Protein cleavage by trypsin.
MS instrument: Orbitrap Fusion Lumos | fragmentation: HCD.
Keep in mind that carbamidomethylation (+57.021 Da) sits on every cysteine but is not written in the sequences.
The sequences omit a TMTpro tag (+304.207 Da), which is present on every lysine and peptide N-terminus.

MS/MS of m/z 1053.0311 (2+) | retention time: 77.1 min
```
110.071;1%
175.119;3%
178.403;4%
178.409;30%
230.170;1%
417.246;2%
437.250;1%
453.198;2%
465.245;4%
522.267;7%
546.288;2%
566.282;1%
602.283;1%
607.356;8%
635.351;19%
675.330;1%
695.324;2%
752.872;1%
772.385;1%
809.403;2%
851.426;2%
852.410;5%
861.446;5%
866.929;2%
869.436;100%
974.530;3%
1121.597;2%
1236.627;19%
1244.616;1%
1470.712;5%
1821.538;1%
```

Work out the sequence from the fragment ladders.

The precursor's neutral mass is 2104.048 Da, given m/z 1053.0311 and charge 2+.

Start at 19.018 (water plus a proton) and follow the y series from the C-terminus:
y1 175.119: +156.101 = R
y3 417.246: +242.127 = possibly E + L/I
y4 546.288: +129.042 = E
y5 675.330: +129.042 = E
y6 772.385: +97.055 = P
y7 869.436: +97.051 = P
y 1244.616: +375.180 = an unread stretch
y 1470.712: +226.096 = possibly E + P
Intact peptide (MH+) less the final y ion: 634.34 = an unread stretch

Beginning at a proton (1.007), read the b ions from the N-terminus:
b1 465.245: +464.238 = C(+57.02) with the terminal +304.21
b2 522.267: +57.022 = G
b3 635.351: +113.084 = L/I
b5 861.446: +226.095 = possibly E + P
b6 974.530: +113.084 = L/I
b7 1121.597: +147.067 = F
b8 1236.627: +115.030 = D

These singly charged ions give only part of the sequence: CGL(226.095 Da)LFDPPEE(242.127 Da)R. L is written for L/I.

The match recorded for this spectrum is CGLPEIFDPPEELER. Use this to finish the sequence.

The gap of 226.095 is PE, calculated 226.095.
The gap of 242.127 is LE, calculated 242.127.
Whole peptide: calculated 2104.047 Da, measured 2104.048.

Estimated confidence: almost certain
Fragment annotation: y1 (175.119); y3 (417.246); a1 (437.250); internal PPEE (453.198); b1 (465.245); b2 (522.267); y4 (546.288); internal PPEEL (566.282); internal PEIFD (602.283); a3 (607.356); b3 (635.351); y5 (675.330); internal PPEELE (695.324); y6 (772.385); y7-H2O (851.426); y7-NH3 (852.410); b5 (861.446); y7 (869.436); b6 (974.530); b7 (1121.597); b8 (1236.627); y10 (1244.616); y12 (1470.712)